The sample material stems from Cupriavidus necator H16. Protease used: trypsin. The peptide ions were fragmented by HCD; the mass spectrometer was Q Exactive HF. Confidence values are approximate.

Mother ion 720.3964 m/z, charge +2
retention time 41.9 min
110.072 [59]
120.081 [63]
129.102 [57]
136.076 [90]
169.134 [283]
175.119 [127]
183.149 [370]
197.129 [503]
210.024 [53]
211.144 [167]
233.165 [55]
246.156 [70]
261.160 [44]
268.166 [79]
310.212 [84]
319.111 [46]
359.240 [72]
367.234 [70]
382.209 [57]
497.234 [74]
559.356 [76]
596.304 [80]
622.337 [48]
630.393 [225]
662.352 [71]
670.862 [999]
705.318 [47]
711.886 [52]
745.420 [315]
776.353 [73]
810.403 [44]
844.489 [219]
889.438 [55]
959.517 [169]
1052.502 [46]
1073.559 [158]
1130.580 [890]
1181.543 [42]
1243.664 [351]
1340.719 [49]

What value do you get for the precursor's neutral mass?
1438.778 Da. Working: subtract the proton mass 1.00728 from the m/z, then multiply by 2.

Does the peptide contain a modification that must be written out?
No modifications to list.

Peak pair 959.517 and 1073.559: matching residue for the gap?
With a residue mass of 114.043, asparagine (N) matches the gap of 114.042.

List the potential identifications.
VPIGNDVDASIIAR
Conf.: near certain, 99%

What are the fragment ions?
{"169.13": "a2", "175.12": "y1", "183.15": "PI-CO internal", "197.13": "b2", "211.14": "PI internal", "246.16": "y2", "268.17": "PIG internal", "310.21": "b3", "359.24": "y3", "367.23": "b4", "382.21": "PIGN internal", "497.23": "PIGND internal", "559.36": "y5", "596.30": "b6", "622.34": "y12(2+)", "630.39": "y6", "662.35": "y13-NH3(2+)", "670.86": "y13(2+)", "711.89": "p-NH3(2+)", "745.42": "y7", "810.40": "b8", "844.49": "y8", "959.52": "y9", "1073.56": "y10", "1130.58": "y11", "1243.66": "y12", "1340.72": "y13"}
Probably co-isolated: FLEYLASDEAQR, 2+, precursor 721.35. Ions: b2 261.16, y6 705.32, y7 776.35, y8 889.44, y9 1052.50, y10 1181.54